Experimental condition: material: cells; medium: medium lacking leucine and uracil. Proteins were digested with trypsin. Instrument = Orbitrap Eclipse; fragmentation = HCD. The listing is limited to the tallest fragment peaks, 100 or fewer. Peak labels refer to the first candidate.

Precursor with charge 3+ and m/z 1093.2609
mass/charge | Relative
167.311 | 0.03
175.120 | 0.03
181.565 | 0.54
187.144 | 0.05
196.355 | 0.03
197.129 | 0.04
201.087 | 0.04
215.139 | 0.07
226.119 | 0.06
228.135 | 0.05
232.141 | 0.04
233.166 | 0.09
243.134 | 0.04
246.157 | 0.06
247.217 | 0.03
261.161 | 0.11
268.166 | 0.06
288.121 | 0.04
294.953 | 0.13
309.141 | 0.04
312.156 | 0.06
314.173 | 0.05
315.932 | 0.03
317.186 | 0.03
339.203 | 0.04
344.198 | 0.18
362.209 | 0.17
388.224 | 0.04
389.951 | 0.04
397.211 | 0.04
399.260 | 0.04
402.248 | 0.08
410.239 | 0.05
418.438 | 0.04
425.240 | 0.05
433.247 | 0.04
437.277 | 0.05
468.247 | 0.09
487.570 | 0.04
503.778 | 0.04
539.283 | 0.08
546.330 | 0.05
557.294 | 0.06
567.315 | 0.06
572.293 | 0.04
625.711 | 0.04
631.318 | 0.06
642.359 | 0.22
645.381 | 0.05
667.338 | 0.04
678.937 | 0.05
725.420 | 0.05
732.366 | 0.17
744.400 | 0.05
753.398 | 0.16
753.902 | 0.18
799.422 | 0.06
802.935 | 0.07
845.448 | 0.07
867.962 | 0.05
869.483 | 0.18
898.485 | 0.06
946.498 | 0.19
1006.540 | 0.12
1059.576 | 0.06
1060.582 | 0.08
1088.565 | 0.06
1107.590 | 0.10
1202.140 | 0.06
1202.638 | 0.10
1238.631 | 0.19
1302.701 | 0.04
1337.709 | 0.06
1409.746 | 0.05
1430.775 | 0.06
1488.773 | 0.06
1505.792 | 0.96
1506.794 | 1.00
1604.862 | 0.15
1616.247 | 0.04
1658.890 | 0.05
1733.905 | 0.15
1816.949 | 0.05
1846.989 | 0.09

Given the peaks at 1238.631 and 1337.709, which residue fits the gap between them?
A difference of 99.078 is observed; it matches valine (V), residue mass 99.068.

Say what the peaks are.
- 175.120: y1
- 187.144: internal-TL-28
- 197.129: internal-VP
- 201.087: internal-AE
- 215.139: internal-TL
- 228.135: internal-LGG
- 233.166: a2
- 243.134: internal-IE
- 246.157: y2
- 261.161: b2
- 268.166: internal-PK(+42.01)
- 288.121: internal-AES
- 314.173: internal-LAE
- 344.198: b3-18
- 362.209: b3
- 397.211: internal-PK(+42.01)E
- 433.247: internal-FTLA
- 468.247: internal-PK(+42.01)EA
- 503.778: y9^2
- 546.330: b5
- 642.359: y5
- 744.400: b7-18
- 753.398: y14^2
- 753.902: y14^2 13C
- 802.935: y15^2
- 869.483: y8
- 1006.540: y9
- 1107.590: y10
- 1202.140: y23^2
- 1202.638: y23^2 13C
- 1238.631: y11
- 1337.709: y12
- 1488.773: y14-17
- 1505.792: y14
- 1506.794: y14 13C
- 1604.862: y15
- 1733.905: y16
- 1846.989: y17

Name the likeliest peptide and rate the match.
LFTLAESLGGIESLLEVPAVMTHGGIPK(+42.01)EAR
Estimated confidence: 0.99

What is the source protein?
Cystathionine gamma-lyase (CYS3, P31373), residues 329 to 359.

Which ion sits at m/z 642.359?
m/z 642.359 is labelled y5, which refers to the last 5 residues (PKEAR), charge 1+.

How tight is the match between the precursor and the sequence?
Error in ppm: +5.5 (calculated m/z 1093.2549).